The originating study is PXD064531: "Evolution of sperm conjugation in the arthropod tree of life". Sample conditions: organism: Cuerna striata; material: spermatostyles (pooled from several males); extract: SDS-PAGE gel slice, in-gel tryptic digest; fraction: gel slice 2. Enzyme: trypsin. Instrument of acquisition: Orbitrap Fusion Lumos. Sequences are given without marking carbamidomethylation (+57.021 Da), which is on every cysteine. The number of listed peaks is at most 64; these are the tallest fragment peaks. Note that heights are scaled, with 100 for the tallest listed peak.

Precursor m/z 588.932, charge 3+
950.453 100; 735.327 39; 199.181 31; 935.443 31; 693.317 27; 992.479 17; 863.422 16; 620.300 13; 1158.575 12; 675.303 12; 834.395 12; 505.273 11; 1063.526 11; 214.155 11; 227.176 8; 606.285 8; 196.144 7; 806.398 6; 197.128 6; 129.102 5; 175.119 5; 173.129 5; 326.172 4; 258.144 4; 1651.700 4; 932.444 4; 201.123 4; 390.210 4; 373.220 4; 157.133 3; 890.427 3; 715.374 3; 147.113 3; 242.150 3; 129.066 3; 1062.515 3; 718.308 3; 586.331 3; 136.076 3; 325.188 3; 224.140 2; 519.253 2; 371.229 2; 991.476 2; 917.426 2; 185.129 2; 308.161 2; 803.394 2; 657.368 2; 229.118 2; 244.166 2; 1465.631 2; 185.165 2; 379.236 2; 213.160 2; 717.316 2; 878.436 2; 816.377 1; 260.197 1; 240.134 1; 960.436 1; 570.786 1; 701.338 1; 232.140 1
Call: IGECDQATSKPWCGR (0.90)
Modified residues: only the fixed ones; Bond coverage: 9 of 14; Protein match: Uncharacterized protein (g.23122, A0A1B6FGV6); Protein positions: 35-49; Neutral mass: 1763.774 Da; Order not fixed by the main ion series: G2-E3, C4-Q6, P11-C13
Annotation: y1 = 175.119, y2 = 232.140, y5 = 675.303, y6 = 803.394, y7 = 890.427, y8 = 991.476, y9 = 1062.515, y12 = 1465.631, y14 = 1651.700
Probable second peptide in the scan: LISGLSSESQR [z=2] - b2 = 227.176, b4 = 371.229, y3 = 390.210, y4 = 519.253, y5 = 606.285, y6 = 693.317, y7 = 806.398, y8 = 863.422, y9 = 950.453